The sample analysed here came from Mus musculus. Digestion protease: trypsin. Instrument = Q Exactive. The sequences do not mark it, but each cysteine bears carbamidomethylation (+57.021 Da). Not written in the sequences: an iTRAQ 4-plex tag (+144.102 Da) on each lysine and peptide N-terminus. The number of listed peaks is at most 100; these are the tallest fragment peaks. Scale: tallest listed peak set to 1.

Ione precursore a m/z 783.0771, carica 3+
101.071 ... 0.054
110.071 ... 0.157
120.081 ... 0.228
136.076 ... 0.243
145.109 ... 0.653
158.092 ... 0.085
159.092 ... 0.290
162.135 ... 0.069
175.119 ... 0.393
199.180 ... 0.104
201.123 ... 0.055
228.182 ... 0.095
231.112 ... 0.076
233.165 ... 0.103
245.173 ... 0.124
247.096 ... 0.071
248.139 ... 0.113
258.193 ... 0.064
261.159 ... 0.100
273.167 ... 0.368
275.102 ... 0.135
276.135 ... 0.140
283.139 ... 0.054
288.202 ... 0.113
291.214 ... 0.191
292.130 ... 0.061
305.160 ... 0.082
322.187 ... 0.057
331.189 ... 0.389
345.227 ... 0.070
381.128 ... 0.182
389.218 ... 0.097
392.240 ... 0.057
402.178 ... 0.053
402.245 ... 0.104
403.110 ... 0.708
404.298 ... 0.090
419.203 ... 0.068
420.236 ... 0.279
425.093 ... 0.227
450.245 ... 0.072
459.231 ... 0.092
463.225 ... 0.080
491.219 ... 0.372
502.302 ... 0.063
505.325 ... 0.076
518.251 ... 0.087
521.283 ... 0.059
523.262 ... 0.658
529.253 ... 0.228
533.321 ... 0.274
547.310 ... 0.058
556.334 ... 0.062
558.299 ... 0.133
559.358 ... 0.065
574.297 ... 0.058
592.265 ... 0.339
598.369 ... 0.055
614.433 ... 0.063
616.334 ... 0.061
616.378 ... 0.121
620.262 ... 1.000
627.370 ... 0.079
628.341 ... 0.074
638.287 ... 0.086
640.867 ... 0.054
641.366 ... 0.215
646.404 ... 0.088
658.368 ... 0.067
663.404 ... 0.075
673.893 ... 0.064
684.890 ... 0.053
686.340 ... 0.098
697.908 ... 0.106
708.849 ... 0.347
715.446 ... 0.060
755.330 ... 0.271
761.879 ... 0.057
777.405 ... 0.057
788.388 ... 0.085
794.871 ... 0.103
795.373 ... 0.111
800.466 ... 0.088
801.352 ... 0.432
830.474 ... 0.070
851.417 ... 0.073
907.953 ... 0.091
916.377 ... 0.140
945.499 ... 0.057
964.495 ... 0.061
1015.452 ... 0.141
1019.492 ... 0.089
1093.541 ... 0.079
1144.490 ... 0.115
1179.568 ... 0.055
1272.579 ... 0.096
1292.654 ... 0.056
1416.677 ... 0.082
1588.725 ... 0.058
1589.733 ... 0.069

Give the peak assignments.
y4 = 523.262 | intact tag = 145.109 | y6 = 801.352 | y1 = 175.119 | b1 = 273.167 | y10²⁺ = 708.849 | b2 = 420.236 | b3 = 533.321 | Imm-Y = 136.076 | Imm-F = 120.081 | y8 = 1015.452 | y7 = 916.377 | a1 = 245.173 | y9 = 1144.490 | y12²⁺ 13C = 795.373 | y12²⁺ = 794.871 | y14²⁺ = 907.953 | b4 = 646.404 | y5 = 638.287 | y1-NH3 = 158.092 | y2-NH3 = 305.160 | y10 = 1416.677 | a3 = 505.325 | y13²⁺ = 851.417 | y12 13C = 1589.733 | y3-NH3 = 419.203 | y15²⁺ = 964.495 | y12 = 1588.725 | int GDKE = 574.297 | prec-NH3³⁺ = 777.405 | y2 = 322.187 | a2 = 392.240 | Imm-Q = 101.071

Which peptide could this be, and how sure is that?
1. QFIILGDKEVDYDSNFR, 0.99

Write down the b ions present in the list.
b1, b2, b3 and b4.